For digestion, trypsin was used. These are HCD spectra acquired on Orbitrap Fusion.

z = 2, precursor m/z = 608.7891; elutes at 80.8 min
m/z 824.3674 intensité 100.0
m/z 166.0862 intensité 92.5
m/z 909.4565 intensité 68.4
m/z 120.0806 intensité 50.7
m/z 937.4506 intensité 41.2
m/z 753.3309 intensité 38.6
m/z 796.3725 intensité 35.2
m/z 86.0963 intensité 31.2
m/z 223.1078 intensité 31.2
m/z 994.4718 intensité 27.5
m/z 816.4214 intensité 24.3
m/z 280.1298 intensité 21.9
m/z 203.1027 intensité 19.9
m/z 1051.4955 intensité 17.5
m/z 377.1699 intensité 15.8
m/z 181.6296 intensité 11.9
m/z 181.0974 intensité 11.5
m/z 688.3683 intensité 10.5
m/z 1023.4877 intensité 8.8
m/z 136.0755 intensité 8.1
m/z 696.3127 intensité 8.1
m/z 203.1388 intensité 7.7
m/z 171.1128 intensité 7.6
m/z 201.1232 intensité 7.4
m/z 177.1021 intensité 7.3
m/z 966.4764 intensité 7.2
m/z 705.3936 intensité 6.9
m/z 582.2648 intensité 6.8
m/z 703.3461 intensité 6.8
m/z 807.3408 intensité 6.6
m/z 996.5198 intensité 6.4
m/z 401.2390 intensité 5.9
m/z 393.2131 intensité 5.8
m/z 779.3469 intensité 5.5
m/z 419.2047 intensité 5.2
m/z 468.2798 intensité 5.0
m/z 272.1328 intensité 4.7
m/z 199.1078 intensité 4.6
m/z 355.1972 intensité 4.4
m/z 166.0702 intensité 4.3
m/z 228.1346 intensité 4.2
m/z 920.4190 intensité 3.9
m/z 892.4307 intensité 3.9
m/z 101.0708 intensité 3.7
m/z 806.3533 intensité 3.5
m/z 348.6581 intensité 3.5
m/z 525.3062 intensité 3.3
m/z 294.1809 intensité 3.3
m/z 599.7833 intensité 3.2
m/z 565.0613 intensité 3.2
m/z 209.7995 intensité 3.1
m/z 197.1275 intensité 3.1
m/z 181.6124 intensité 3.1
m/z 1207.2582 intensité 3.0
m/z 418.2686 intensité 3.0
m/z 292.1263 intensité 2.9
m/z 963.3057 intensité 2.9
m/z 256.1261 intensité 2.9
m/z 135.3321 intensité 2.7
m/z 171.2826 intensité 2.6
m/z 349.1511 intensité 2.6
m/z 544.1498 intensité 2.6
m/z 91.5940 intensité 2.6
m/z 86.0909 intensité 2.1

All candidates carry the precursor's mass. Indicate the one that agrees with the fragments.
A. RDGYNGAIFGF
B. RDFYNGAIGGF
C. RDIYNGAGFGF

B, peptide RDFYNGAIGGF.

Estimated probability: 99%
Assignments:
b7	824.3674
y1	166.0862
a8	909.4565
imm F	120.0806
b8	937.4506
b6	753.3309
a7	796.3725
imm L/I	86.0963
y2	223.1078
b9	994.4718
y3	280.1298
b10	1051.4955
b6++	377.1699
imm Y	136.0755
b5	696.3127
int(IG)	171.1128
a9	966.4764
b4	582.2648
b7-NH3	807.3408
y4	393.2131
b3	419.2047
b2	272.1328
int(IGG)	228.1346
b8-NH3	920.4190
b7-H2O	806.3533
b5++	348.6581
precursor-H2O++	599.7833